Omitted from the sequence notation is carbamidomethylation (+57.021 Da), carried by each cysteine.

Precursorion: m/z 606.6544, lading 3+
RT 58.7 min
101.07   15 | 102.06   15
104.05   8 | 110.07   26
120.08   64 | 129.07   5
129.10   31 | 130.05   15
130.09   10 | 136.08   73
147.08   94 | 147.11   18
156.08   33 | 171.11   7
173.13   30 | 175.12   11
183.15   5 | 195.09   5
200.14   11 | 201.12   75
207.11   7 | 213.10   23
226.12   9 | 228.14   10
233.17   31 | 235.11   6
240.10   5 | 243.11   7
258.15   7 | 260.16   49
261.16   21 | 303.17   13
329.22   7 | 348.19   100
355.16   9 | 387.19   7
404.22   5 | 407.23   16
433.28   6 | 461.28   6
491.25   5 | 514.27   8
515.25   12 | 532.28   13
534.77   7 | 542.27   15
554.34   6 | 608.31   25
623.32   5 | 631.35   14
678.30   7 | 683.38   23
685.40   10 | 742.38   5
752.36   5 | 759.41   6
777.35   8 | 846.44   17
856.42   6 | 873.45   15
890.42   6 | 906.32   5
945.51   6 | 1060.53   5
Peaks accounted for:
147.11,y1 +K
404.22,y3 +QE
532.28,y4 +Q
631.35,y5 +V
759.41,y6 +Q
873.45,y7 +N
329.22,b3 +KLS
554.34,b5 +PQ
683.38,b6 +E
846.44,b7 +Y
945.51,b8 +V
129.10,y1-18
130.09,y1-17
258.15,y2-18
387.19,y3-17
514.27,y4-18
515.25,y4-17
742.38,y6-17
856.42,y7-17
355.16,int. PQE
101.07,Q immonium
102.06,E immonium
136.08,Y immonium
Shortlist:
* KLSPQEYVNQVQQEK - 0.99
Modifications: none
Formula: C79H128N22O27
Calculated mass: 1816.9319 Da
Precursor mass error: +5.2 ppm
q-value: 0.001
Source protein: Small ribosomal subunit protein uS10m (RSM10, Q5ADT9)
Protein positions: 17-31
Taxon: Candida albicans
Neutral mass: 1816.941 Da
Peptide ends: one end was not made by the enzyme
Residues the ladder does not order: K1-S3, P4-Q5, Q13-E14

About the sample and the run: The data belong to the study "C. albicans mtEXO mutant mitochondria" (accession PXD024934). The sample under study is from Candida albicans. Sample details: material: isolated mitochondria; extract: FASP trypsin digest. The proteins had been digested by trypsin. Mass spectrometer LTQ Orbitrap Elite, fragmentation HCD.